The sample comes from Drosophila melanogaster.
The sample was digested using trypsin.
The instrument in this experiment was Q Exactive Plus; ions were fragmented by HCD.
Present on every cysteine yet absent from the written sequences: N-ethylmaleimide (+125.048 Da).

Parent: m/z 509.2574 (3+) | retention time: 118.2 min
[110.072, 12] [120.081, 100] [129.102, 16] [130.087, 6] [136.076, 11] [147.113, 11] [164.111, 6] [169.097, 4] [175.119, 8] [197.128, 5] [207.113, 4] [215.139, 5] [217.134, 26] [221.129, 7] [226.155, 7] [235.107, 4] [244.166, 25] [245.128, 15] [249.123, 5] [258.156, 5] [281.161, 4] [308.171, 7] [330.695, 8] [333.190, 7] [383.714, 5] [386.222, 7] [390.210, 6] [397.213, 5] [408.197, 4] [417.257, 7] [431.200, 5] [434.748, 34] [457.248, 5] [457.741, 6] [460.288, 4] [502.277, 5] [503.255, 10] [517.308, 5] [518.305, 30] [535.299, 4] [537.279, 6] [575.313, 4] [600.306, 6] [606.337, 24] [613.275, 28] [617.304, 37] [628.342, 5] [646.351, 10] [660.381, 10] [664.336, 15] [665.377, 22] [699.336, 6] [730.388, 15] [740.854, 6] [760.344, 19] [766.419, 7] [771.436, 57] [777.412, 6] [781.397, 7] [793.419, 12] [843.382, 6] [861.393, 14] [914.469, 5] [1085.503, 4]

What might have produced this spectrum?
CRVEFTFTNRK
Match confidence: high, 99%

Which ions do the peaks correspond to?
147.113 -> y1, 417.257 -> y3, 518.305 -> y4, 665.377 -> y5, 333.190 -> y5(2+), 766.419 -> y6, 383.714 -> y6(2+), 457.248 -> y7(2+), 613.275 -> b4, 760.344 -> b5, 861.393 -> b6, 431.200 -> b6(2+), 129.102 -> y1-H2O, 130.087 -> y1-NH3, 843.382 -> b6-H2O, 503.255 -> precursor-H2O(3+), 120.081 -> Imm-F

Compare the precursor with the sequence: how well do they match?
Calculation gives m/z 509.2575, hence an error of -0.2 ppm.